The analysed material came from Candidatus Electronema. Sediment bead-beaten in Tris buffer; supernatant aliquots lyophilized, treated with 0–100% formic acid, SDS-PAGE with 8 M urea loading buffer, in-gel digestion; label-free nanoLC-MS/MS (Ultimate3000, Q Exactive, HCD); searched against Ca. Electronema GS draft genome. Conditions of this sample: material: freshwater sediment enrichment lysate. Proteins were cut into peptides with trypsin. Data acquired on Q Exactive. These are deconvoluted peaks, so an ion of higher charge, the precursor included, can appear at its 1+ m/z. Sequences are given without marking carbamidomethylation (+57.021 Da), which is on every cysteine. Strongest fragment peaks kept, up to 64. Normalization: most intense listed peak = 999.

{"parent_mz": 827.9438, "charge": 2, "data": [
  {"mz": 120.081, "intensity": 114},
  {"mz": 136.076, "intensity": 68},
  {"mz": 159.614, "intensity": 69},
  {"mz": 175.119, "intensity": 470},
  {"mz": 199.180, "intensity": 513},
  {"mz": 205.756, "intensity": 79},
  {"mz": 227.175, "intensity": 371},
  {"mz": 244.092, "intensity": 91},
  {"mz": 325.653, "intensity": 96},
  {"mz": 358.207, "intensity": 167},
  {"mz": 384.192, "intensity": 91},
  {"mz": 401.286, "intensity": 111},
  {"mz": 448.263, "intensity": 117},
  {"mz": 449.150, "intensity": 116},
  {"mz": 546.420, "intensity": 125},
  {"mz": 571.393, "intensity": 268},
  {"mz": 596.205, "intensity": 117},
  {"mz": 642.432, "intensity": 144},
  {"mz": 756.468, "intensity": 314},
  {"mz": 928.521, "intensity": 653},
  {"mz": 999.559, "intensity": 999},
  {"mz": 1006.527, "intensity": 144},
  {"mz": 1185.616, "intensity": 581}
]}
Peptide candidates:
1. ILDEGQAGDNIGALLR [90%]
Modifications: none; Chemical formula: C70H119N21O25; Theoretical neutral mass: 1653.8686 Da; Matched intensity: 63%; Cleavages seen: 7 of 15; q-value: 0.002; Protein match: Elongation factor Tu (tuf, A0A521G4R6); Residues the ladder does not order: D3-Q6, G8-D9, I11-A13
Annotated peaks:
y1	175.12
y3	401.29
y6	642.43
y7	756.47
y9	928.52
y10	999.56
b2	227.18
a2	199.18
int AGD	244.09